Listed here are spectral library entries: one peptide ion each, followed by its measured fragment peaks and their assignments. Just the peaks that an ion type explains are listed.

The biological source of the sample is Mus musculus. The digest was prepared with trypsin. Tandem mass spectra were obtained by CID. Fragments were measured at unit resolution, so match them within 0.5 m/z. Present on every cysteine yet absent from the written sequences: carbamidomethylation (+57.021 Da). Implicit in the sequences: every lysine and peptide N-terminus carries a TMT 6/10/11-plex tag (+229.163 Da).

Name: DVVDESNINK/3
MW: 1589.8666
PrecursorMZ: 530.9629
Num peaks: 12
302.14 11 y3(2+)
376.18 69 y1
416.29 5 a2
444.13 42 b2
473.10 5 y2-NH3
490.15 72 y2
491.21 10 y2+i
494.64 32 b7(2+)
515.81 27 y7-H2O(2+)
551.18 100 b8(2+)
608.25 12 b9(2+)
988.29 11 b7
Posterior probability: 95%

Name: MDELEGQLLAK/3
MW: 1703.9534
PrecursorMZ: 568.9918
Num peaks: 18
376.23 30 y1
377.13 2 y1+i
424.16 3 b5(2+)
447.22 43 y2
452.83 3 b6(2+)
516.61 7 b7(2+)
551.12 5 y8(2+)
560.23 21 y3
561.12 4 y3+i
562.91 6 parent-H2O(3+)
573.26 17 b8(2+)
629.86 100 b9(2+)
665.31 62 b10(2+)
718.27 3 b4
847.25 5 b5
1032.31 5 b7
1033.26 2 b7+i
1145.47 1 b8
Posterior probability: 99%

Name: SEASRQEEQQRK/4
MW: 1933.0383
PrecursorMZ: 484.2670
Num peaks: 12
376.31 18 y1
377.46 5 y1+i
394.96 60 y4(2+)
446.27 42 b2
459.50 60 y5(2+)
479.96 38 parent-H2O(4+)
497.17 100 y10(3+)
509.42 52 b7(2+)
517.31 15 b3
524.09 20 y6(2+)
574.03 76 b8(2+)
588.02 66 y7(2+)
Posterior probability: 99%

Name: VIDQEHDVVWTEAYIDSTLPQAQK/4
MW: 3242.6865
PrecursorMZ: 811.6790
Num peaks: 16
376.15 5 y1
400.84 19 y5(2+)
457.39 4 y6(2+)
504.22 7 y2
575.26 5 y3
726.00 8 b10(2+)
776.43 4 b11(2+)
800.59 100 y5
841.09 10 b12(2+)
876.57 20 b13(2+)
958.14 22 b14(2+)
1014.75 9 y7 or b15(2+)
1071.98 5 b16(2+)
1166.34 6 b18(2+)
1214.11 11 b19-NH3(2+) or b19-H2O(2+)
1222.90 33 b19(2+)
Posterior probability: 99%

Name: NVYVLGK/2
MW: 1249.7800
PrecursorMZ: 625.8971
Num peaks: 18
344.14 40 b1
376.21 21 y1
377.15 8 y1+i
415.14 30 a2 or y2-H2O
433.18 72 y2
443.24 78 b2
546.27 73 y3
547.23 9 y3+i
606.24 76 b3
617.27 100 parent-H2O(2+)
645.38 58 y4
705.22 64 b4
808.24 100 y5
809.31 10 y5+i
818.32 43 b5
819.38 8 b5+i
875.28 8 b6
907.43 31 y6
Posterior probability: 99%